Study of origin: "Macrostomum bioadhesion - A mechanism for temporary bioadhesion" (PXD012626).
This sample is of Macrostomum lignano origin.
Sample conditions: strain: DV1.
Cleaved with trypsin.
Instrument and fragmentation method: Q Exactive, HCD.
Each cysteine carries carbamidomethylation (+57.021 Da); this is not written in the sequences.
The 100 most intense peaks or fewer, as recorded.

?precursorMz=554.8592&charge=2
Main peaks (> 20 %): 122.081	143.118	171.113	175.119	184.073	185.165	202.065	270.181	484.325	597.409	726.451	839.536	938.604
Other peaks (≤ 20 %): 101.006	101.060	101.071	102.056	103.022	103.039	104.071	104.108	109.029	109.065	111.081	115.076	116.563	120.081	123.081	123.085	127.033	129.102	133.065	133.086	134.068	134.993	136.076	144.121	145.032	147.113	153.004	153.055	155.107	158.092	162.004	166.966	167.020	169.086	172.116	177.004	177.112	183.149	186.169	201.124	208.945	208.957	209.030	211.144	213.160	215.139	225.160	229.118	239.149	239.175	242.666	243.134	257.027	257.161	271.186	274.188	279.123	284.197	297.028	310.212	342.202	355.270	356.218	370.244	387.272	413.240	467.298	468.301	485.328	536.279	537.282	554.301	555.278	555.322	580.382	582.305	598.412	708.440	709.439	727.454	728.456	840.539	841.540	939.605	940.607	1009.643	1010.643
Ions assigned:
ion	m/z
y1	175.119
y2	274.188
y3	387.272
y4	484.325
y5	597.409
y6	726.451
y7	839.536
y8	938.604
y9	1009.643
b2	171.113
b3	270.181
y1-NH3	158.092
y2-NH3	257.161
y3-NH3	370.244
y4-NH3	467.298
y5-NH3	580.382
y6-H2O	708.440
a2	143.118
internal LP-CO	183.149
internal VL-CO	185.165
internal LP	211.144
internal VL	213.160
internal LE-CO	215.139
internal LE	243.134
internal AVL	284.197
internal PLV	310.212
internal VLE	342.202
internal LEL	356.218
internal AVLE	413.240
E immonium	102.056
a2 M+1	144.121
b2 M+1	172.116
internal VL-CO M+1	186.169
b3 M+1	271.186
y4-NH3 M+1	468.301
y4 M+1	485.328
y5 M+1	598.412
y6-H2O M+1	709.439
y6 M+1	727.454
y6 M+2	728.456
y7 M+1	840.539
y7 M+2	841.540
y8 M+1	939.605
y8 M+2	940.607
y9 M+1	1010.643
ID: VAVLELPLVR
Confidence: 0.99
Mods: none
Monoisotopic mass: 1107.7016 Da
Precursor error: +2.0 ppm
Intensity explained: 70%
Backbone bonds with an ion: 9 of 9
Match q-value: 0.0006
Stretches of unproven order: none